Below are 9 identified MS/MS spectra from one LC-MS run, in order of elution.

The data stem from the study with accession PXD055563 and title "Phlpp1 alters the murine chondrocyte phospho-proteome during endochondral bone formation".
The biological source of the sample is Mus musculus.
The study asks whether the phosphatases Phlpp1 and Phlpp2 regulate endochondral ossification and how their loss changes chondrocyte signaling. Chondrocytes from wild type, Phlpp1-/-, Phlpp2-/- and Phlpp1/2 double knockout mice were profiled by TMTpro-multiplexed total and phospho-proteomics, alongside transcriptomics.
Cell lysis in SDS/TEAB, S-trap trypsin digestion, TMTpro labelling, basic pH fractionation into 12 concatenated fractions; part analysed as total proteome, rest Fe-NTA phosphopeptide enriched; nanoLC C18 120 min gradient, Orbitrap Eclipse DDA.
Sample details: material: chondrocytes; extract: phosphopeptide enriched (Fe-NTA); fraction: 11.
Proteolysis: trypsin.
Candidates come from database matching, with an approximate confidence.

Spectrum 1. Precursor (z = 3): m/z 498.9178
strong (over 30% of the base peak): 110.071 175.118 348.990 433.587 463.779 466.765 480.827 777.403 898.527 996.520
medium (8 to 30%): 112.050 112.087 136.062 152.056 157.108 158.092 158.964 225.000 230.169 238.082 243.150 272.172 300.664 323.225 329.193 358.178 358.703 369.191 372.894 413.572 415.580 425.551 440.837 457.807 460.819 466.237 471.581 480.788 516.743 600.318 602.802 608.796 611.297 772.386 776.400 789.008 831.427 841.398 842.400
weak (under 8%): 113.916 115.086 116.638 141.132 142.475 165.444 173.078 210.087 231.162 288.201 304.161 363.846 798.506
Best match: (+304.21)-RGM(+15.99)DDDRGPR
Estimated confidence: 90%
Formula: C52[13C]7H100N20[15N]2O21S | Explained intensity: 17% | From protein: Eukaryotic translation initiation factor 3 subunit A (Eif3a, P23116) | Organism: Mus musculus | Neutral mass: 1493.732 Da
Peak assignments:
112.087: imm R-NH3
157.108: y1-H2O
158.092: y1-NH3
175.118: y1
231.162: b1++
243.150: y4++
272.172: y2
300.664: y5++
329.193: y3
358.178: y6++
600.318: y5
831.427: b5-CH4SO

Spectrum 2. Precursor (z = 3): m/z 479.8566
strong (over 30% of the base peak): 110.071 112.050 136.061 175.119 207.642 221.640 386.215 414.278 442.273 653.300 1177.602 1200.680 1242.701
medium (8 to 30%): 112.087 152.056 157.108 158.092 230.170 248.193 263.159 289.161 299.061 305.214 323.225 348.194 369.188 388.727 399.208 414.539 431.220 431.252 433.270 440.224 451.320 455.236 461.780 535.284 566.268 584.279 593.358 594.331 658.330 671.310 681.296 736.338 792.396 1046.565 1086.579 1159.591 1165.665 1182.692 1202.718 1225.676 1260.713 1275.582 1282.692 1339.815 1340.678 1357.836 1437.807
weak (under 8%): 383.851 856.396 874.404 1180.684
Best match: (+304.21)-HM(+15.99)S(+79.97)ES(+79.97)PNR
Estimated confidence: 99%
Formula: C45[13C]7H87N15[15N]2O24P2S | Explained intensity: 34% | From protein: Peptidyl-prolyl cis-trans isomerase G (Ppig, A2AR02) | Organism: Mus musculus | Neutral mass: 1436.548 Da
Peak assignments:
110.071: imm H
112.087: imm R-NH3
157.108: y1-H2O
158.092: y1-NH3
175.119: y1
221.640: b1++
289.161: y2
305.214: tag ion
369.188: y3-NH3
386.215: y3
414.278: a1
442.273: b1
455.236: y4-H3PO4
584.279: y5-H3PO4
658.330: b3-H3PO4

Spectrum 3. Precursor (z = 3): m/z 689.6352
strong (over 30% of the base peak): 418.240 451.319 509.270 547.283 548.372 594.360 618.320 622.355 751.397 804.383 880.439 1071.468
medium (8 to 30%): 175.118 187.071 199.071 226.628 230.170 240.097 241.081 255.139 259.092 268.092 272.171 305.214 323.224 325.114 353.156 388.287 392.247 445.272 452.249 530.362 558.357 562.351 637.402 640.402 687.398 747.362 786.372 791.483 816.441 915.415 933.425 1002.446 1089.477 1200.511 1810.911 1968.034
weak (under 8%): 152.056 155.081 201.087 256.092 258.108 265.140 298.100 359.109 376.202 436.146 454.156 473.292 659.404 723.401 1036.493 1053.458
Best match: (+304.21)-M(+15.99)GLEESS(+79.97)EGEAEGSVR
Estimated confidence: 85%
Also possible: (+304.21)-M(+15.99)GLEES(+79.97)SEGEAEGSVR (confidence 10%)
The site of the modification is ambiguous.
Formula: C73[13C]7H133N20[15N]2O37PS | Explained intensity: 64% | From protein: HIRA-interacting protein 3 (Hirip3, Q8BLH7) | Organism: Mus musculus | Neutral mass: 2065.884 Da
Peak assignments under the best match:
175.118: y1
187.071: int. EG
201.087: int. EA
240.097: int. GEA-H2O
241.081: int. EE-H2O
258.108: int. GEA
259.092: int. EE
265.140: y5-H2O++
305.214: tag ion
418.240: y4
445.272: b2-CH4SO
452.249: b1
509.270: b2
547.283: y5
558.357: b3-CH4SO
594.360: a3
618.320: y6
622.355: b3
687.398: b4-CH4SO
723.401: a4
747.362: y7
751.397: b4
786.372: y8-H2O
804.383: y8
816.441: b5-CH4SO
880.439: b5
915.415: y9-H2O
933.425: y9
1002.446: y10-H3PO4
1036.493: b7-H3PO4
1089.477: y11-H3PO4

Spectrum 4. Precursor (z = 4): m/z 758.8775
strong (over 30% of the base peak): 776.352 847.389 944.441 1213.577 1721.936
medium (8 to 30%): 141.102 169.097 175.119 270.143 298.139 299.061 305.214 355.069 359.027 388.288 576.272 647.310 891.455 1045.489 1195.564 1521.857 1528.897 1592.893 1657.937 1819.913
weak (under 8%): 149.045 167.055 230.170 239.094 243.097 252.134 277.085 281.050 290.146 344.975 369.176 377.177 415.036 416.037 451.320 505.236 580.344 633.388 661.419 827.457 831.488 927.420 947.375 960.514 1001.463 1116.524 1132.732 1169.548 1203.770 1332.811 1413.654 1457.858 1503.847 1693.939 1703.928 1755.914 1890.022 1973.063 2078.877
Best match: (+42.01)-AEM(+15.99)K(+304.21)S(+79.97)PTK(+304.21)AEPATPAEAAQSDR
Estimated confidence: 95%
Formula: C112[13C]14H209N30[15N]4O47PS | Explained intensity: 68% | From protein: Myb-binding protein 1A (Mybbp1a, Q7TPV4) | Organism: Mus musculus | Neutral mass: 3031.481 Da
Peak assignments:
141.102: int. PA-CO
169.097: int. PA
175.119: y1
243.097: b2
252.134: int. PAT-H2O
270.143: int. PAT
277.085: int. EM(+15.99)
290.146: y2
298.139: int. AEP
305.214: tag ion
369.176: int. AEPA
377.177: y3
505.236: y4
576.272: y5
580.344: int. M(+15.99)K(+304.21)
633.388: int. K(+304.21)AE
647.310: y6
776.352: y7
831.488: int. PTK(+304.21)AE
847.389: y8
891.455: b5-H3PO4
927.420: y9-NH3
944.441: y9
1045.489: y10
1116.524: y11
1195.564: y12-H2O
1213.577: y12
1413.654: y14
1521.857: b8-H3PO4
1592.893: b9-H3PO4
1721.936: b10-H3PO4
1755.914: b10-CH4SO
1819.913: b10
1890.022: b12-H3PO4

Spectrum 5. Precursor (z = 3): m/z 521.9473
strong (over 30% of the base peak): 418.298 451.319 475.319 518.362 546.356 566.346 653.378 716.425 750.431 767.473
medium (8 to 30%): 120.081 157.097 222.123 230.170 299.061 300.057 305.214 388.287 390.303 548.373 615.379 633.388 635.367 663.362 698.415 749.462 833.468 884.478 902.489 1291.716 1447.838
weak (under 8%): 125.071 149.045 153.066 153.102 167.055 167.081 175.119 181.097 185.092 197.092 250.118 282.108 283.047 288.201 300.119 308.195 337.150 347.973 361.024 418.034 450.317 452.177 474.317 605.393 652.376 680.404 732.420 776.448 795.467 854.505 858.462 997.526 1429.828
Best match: (+304.21)-LGAST(+79.97)PSDK(+304.21)
Estimated confidence: 95%
Formula: C52[13C]14H113N12[15N]4O24P | Explained intensity: 64% | From protein: BMP-2-inducible protein kinase (Bmp2k, Q91Z96) | Organism: Mus musculus | Neutral mass: 1562.820 Da
Peak assignments:
157.097: int. PS-CO
167.081: int. PS-H2O
185.092: int. PS
282.108: int. PSD-H2O
300.119: int. PSD
305.214: tag ion
390.303: a1
418.298: b1
451.319: y1
475.319: b2
518.362: a3
546.356: b3
566.346: y2
605.393: a4
615.379: b4-H2O
633.388: b4
635.367: y3-H2O
653.378: y3
716.425: b5-H3PO4
732.420: y4-H2O
750.431: y4
833.468: y5-H3PO4

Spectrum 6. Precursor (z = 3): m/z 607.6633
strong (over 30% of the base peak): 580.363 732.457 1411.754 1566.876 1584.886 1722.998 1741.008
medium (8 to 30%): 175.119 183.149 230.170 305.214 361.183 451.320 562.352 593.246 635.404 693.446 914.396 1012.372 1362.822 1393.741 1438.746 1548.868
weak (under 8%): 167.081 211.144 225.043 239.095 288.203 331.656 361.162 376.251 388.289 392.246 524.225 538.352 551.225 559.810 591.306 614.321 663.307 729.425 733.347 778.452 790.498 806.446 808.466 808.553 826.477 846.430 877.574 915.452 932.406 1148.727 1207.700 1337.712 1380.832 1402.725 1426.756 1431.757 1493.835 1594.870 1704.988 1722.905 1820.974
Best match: (+304.21)-AK(+304.21)S(+79.97)LSAVDADR
Estimated confidence: 90%
Formula: C62[13C]14H132N17[15N]4O27P | Explained intensity: 14% | From protein: FYVE, RhoGEF and PH domain-containing protein 6 (Fgd6, Q69ZL1) | Organism: Mus musculus | Neutral mass: 1819.968 Da
Peak assignments:
175.119: y1
305.214: tag ion
361.183: y3
376.251: b1
733.347: y7
808.553: b2
846.430: y8
877.574: b3-H3PO4
915.452: y9-H3PO4
1148.727: b6-H3PO4
1362.822: b8-H3PO4
1820.974: parent

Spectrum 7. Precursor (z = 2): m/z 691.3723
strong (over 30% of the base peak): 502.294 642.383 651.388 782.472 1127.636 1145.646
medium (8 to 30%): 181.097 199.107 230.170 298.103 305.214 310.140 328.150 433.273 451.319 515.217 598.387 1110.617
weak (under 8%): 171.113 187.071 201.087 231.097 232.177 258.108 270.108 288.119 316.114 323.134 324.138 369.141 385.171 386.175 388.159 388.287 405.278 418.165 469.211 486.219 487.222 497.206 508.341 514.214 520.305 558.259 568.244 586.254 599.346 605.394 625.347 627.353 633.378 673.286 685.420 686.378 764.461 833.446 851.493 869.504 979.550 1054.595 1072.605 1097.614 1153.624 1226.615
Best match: (+42.01)-STPGK(+304.21)ENFR
Estimated confidence: 90%
Formula: C54[13C]7H97N15[15N]2O19 | Explained intensity: 8% | From protein: Importin subunit alpha-5 (Kpna1, Q60960) | Organism: Mus musculus | Neutral mass: 1380.730 Da
Peak assignments:
231.097: b2
305.214: tag ion
310.140: b3-H2O
328.150: b3
385.171: b4
979.550: y5-H2O
1054.595: y6

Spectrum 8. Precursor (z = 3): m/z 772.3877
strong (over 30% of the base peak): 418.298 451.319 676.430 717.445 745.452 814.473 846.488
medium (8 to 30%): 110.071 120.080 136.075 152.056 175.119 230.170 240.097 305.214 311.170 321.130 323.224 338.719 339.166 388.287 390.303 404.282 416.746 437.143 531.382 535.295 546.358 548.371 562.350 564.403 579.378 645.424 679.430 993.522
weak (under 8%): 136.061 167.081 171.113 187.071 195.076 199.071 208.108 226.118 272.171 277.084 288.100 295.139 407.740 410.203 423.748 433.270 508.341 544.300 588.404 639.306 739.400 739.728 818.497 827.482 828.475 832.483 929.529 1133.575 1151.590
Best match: (+304.21)-ILGEEM(+15.99)GTFSSS(+79.97)PQK(+304.21)
Estimated confidence: 90%
Also possible: (+304.21)-ILGEEM(+15.99)GTFSS(+79.97)SPQK(+304.21) (confidence 5%)
The site of the modification is ambiguous.
Formula: C85[13C]14H162N19[15N]4O35PS | Explained intensity: 56% | From protein: Serine/threonine-protein kinase TAO2 (Taok2, Q6ZQ29) | Organism: Mus musculus | Neutral mass: 2314.141 Da
Peak assignments under the best match:
120.080: imm F
171.113: int. LG
187.071: int. GE
226.118: int. PQ
277.084: int. EM(+15.99)
305.214: tag ion
338.719: y3++
390.303: a1
416.746: y5-H3PO4++
418.298: b1
451.319: y1
531.382: b2
562.350: y2-NH3
579.378: y2
588.404: b3
676.430: y3
717.445: b4
739.728: parent-H3PO4+++
745.452: y4-H3PO4
818.497: a5
828.475: b5-H2O
832.483: y5-H3PO4
846.488: b5
929.529: b6-CH4SO
993.522: b6
1133.575: b8-H2O
1151.590: b8

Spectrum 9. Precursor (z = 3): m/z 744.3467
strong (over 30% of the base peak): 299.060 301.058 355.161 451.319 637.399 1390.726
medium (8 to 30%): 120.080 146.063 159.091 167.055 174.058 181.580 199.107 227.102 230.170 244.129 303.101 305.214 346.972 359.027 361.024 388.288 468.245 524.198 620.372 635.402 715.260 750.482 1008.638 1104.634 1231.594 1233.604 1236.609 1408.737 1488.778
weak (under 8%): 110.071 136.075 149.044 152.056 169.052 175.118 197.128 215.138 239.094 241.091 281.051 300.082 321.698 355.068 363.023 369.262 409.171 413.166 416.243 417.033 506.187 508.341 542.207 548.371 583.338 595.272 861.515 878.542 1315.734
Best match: (+42.01)-MEIS(+79.97)DDVTNPEQLWK(+304.21)
Estimated confidence: 85%
Also possible: (+42.01)-MEISDDVT(+79.97)NPEQLWK(+304.21) (confidence 15%)
The site of the modification is ambiguous.
Formula: C88[13C]7H149N20[15N]2O35PS | Explained intensity: 44% | From protein: STEAP1 protein (Steap1, Q9CWR7) | Organism: Mus musculus | Neutral mass: 2230.018 Da
Peak assignments under the best match:
146.063: a1
159.091: imm W
174.058: b1
303.101: b2
305.214: tag ion
355.161: int. PEQ
451.319: y1
468.245: int. PEQL
620.372: y2-NH3
637.399: y2
715.260: b6-H3PO4
750.482: y3
861.515: y4-NH3
878.542: y4
1104.634: y6